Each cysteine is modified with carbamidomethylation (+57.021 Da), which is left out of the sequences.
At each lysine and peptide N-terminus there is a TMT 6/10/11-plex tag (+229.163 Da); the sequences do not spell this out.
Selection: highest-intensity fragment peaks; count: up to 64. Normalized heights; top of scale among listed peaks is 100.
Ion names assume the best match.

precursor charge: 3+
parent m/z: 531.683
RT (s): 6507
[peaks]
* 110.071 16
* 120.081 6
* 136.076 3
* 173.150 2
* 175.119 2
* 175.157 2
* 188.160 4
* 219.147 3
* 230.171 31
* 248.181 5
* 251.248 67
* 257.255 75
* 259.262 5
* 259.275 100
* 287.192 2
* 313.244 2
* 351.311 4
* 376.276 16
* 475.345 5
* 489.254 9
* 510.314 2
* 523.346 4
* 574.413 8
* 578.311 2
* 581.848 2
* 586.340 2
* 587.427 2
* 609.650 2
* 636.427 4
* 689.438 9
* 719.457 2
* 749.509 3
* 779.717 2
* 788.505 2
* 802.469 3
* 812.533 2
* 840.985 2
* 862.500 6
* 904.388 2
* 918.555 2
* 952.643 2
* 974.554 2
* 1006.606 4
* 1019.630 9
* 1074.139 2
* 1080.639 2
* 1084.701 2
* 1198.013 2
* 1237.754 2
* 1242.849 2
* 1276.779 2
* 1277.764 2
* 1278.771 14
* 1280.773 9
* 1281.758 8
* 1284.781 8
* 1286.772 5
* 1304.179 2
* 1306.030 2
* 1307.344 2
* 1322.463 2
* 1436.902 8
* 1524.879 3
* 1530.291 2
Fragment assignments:
y1: 376.276
y2: 475.345
y3: 574.413
y4: 689.438
y5: 788.505
y7: 1006.606
b1: 587.427
b5: 1019.630
b5++: 510.314
imm(F): 120.081
tag ion: 230.171
Assignment: KFAVDVVK
Assignment confidence: strong
Calculated mass: 1592.0270 Da; Share of listed intensity explained: 18%; Cleavages seen: 6 of 7; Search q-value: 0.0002; Measured neutral mass: 1592.027 Da; Residues whose order the peaks leave open: F2-A3

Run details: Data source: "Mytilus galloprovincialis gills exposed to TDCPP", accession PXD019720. The sample was obtained from Mytilus galloprovincialis. The protein sample was treated with trypsin for digestion. Mass spectrometer used: LTQ Orbitrap Elite.